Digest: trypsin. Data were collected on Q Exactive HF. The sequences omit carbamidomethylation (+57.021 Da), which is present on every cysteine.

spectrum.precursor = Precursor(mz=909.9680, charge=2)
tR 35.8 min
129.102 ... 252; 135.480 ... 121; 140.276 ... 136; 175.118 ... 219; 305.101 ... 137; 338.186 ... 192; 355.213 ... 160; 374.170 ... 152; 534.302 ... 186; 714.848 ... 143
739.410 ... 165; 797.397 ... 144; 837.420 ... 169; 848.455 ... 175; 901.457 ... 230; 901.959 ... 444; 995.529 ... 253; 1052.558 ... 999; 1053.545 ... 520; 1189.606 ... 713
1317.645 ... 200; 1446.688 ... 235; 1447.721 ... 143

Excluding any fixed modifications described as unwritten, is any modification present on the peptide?
None.

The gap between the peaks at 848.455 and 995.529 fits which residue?
Observed difference: 147.074. Matching residue: phenylalanine (F). Residue mass: 147.068.

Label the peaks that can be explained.
175.118 y1 +R | 338.186 y2 +Y | 534.302 y4 +PV | 848.455 y7 +VNT | 995.529 y8 +F | 1052.558 y9 +G | 1189.606 y10 +H | 1317.645 y11 +Q | 1446.688 y12 +E | 797.397 y13++ +F | 714.848 y12-H2O++ | 837.420 y14-NH3++ | 355.213 b3-H2O | 901.457 precursor-NH3++ | 374.170 int PFE | 901.959 precursor-NH3++ isotope

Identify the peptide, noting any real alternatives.
- KPFEQHGFVNTPVYR - 0.99